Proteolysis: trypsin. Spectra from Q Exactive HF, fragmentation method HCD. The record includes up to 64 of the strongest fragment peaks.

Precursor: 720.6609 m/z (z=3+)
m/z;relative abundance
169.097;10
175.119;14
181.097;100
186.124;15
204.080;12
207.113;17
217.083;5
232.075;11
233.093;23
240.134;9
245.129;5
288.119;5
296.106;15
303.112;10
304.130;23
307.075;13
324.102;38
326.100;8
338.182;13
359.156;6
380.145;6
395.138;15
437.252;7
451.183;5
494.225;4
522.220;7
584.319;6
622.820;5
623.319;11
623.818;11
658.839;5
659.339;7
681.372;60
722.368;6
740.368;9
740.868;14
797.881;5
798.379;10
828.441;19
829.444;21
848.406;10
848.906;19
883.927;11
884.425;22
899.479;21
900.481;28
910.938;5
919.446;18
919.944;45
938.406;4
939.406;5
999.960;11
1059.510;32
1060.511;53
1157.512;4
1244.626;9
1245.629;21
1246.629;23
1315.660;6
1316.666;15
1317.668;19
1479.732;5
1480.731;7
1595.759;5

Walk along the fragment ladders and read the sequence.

Precursor record: m/z 720.6609 | charge 3+ | neutral mass 2158.961 Da.

y ions in order from the C-terminus, measured from water plus a proton (19.018):
y1 175.119: +156.101 = R
y2 338.182: +163.063 = Y
y3 437.252: +99.070 = V
y4 584.319: +147.067 = F
y5 681.372: +97.053 = P
y6 828.441: +147.069 = F
y7 899.479: +71.038 = A
y8 1059.510: +160.031 = C(+57.02)
y9 1244.626: +185.116 = K(+57.02)
y10 1315.660: +71.034 = A
Mass difference, last y ion to MH+: 844.31 = a gap, left open

b-ion series, N-terminus onward, starting at 1.007 (a proton):
b2 324.102: +323.095 = a mass that would fit C(+57.02) + Y
b3 395.138: +71.036 = A

The complement of y 1315.660 lies 450.18 from b 395.138: a gap, left open

These singly charged ions give only part of the sequence: <gap 323.095>A<gap 450.18>AK(+57.02)C(+57.02)AFPFVYR.

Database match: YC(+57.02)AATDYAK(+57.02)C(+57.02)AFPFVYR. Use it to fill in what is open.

323.095 Da is YC(+57.02), whose residues add up to 323.094.
450.18 Da is ATDY, whose residues add up to 450.175.
The whole peptide comes to 2158.960 Da, against 2158.961 measured.

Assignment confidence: 90%
Peak annotations:
- y1, 175.12
- y2, 338.18
- y3, 437.25
- y4, 584.32
- y5, 681.37
- y6, 828.44
- y7, 899.48
- y8, 1059.51
- y9, 1244.63
- y9^2, 622.82
- y10, 1315.66
- b2, 324.10
- b3, 395.14
- a2, 296.11
- internal ATD, 288.12
- internal C(+57.02)AA, 303.11
- internal AATD, 359.16
- internal TDY, 380.15
- internal ATDY, 451.18